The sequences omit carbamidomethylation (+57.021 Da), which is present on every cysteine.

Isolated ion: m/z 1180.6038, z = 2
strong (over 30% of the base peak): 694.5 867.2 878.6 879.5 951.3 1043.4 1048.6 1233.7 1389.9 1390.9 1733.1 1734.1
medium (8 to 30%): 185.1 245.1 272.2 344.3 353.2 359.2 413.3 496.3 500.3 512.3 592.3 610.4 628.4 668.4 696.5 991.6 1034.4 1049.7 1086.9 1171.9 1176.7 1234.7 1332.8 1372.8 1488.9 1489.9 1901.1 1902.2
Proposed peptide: TSSPSPAPFVGVGQGLPSPTHSPR
Match probability: 0.99
Modified residues: none
Calculated mass: 2359.1921 Da
Bond coverage: 16 of 23
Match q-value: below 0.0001
Taxon: Toxoplasma gondii
Neutral mass: 2359.193 Da
Stretches of unproven order: T1-S2, P4-S5, P6-A7, P8-F9, P17-S18, P19-T20, P23-R24
Peaks accounted for: 272.2 = y2, 359.2 = y3, 496.3 = y4, 694.5 = y6, 878.6 = y8, 991.6 = y9, 1048.6 = y10, 1176.7 = y11, 1233.7 = y12, 1332.8 = y13, 1389.9 = y14, 1488.9 = y15, 1733.1 = y17, 867.2 = y17^2+, 1901.1 = y19, 951.3 = y19^2+, 1043.4 = y21^2+, 1086.9 = y22^2+, 628.4 = b7, 1372.8 = y14-NH3, 1034.4 = y21-H2O^2+, 610.4 = b7-H2O, 1171.9 = parent-H2O^2+, 879.5 = y8 isotope, 1049.7 = y10 isotope, 1234.7 = y12 isotope, 1390.9 = y14 isotope, 1489.9 = y15 isotope, 1734.1 = y17 isotope, 1902.2 = y19 isotope

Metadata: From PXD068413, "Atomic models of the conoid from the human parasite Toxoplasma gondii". Sampled organism(s): Toxoplasma gondii. Enzyme: trypsin. Recorded on Orbitrap Eclipse. Fragments were measured at unit resolution, so match them within 0.5 m/z.